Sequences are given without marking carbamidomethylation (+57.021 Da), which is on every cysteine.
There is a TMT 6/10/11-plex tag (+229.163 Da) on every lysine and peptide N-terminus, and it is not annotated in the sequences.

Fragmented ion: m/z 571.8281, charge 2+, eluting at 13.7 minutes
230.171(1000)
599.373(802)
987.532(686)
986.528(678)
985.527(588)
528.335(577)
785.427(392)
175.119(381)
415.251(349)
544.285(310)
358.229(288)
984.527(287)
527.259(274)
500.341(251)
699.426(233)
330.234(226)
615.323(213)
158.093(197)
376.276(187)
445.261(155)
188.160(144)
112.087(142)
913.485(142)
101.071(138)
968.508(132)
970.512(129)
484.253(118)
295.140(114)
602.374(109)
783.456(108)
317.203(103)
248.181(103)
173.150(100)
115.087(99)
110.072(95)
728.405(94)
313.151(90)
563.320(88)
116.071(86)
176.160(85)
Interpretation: QLGAQSPGR
Assignment confidence: 55%
Also possible: QGLAQSPGR (35%)
Annotation for the first candidate: {"tag ion": 230.171, "b4": 599.373, "b3": 528.335, "y8": 785.427, "y1": 175.119, "y5": 544.285, "b1": 358.229, "y5-NH3": 527.259, "a3": 500.341, "a1": 330.234, "y6": 615.323, "y1-NH3": 158.093, "immonium R-NH3": 112.087, "immonium Q": 101.071, "QSP-H2O internal": 295.140, "QSP internal": 313.151, "prec-NH3++": 563.320}

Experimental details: The sample analysed here came from Homo sapiens. Experimental condition: run type: fraction series; material: synovial tissue; mixed groups: rheumatoid arthritis pools and osteoarthritis pools; extract: high pH reversed-phase peptide fraction. Protease: trypsin. Which instrument and fragmentation? Q Exactive and HCD.